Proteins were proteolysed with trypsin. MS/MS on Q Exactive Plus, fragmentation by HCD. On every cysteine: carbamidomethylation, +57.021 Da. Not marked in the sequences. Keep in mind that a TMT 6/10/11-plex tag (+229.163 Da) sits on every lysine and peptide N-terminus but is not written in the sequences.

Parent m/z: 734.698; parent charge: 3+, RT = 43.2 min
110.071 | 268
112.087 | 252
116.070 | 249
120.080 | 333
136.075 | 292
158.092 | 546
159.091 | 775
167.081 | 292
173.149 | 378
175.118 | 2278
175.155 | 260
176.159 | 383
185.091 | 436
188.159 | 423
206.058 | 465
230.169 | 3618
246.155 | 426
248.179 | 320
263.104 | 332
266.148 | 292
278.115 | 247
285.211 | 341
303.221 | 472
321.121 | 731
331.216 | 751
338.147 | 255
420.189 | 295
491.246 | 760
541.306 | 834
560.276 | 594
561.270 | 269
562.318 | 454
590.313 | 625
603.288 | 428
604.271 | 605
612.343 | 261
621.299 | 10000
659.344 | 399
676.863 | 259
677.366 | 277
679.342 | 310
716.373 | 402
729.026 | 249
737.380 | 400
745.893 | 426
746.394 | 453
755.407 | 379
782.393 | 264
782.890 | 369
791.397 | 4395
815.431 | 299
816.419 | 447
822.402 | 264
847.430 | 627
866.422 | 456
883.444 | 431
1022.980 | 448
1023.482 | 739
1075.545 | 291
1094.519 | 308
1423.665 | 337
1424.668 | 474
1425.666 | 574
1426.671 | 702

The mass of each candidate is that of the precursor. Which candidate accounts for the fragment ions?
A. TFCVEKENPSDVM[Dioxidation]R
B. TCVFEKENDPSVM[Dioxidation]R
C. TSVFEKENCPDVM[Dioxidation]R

TCVFEKENDPSVM[Dioxidation]R, listed as B. The counts of b and y ions that match are 9 for A, 12 for B and 4 for C.

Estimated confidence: fairly high, 90%
What each peak is: 621.299 (y5), 791.397 (b9(2+)), 230.169 (cleaved tag), 175.118 (y1), 491.246 (b2), 331.216 (b1), 321.121 (y2-17), 590.313 (b3), 604.271 (y5-17), 158.092 (y1-17), 303.221 (a1), 866.422 (b5), 562.318 (a3), 185.091 (internal PS), 883.444 (b11(2+)), 603.288 (y5-18), 716.373 (internal KEND), 737.380 (b4), 782.890 (b9-17(2+)), 120.080 (Imm-F), 263.104 (internal VM[Dioxidation]), 420.189 (y3-17), 167.081 (internal PS-18), 677.366 (b7(2+) isotope), 782.393 (b9-18(2+)), 612.343 (b6(2+)), 676.863 (b7(2+)), 338.147 (y2), 112.087 (Imm-R-17), 729.026 (precursor-17(3+))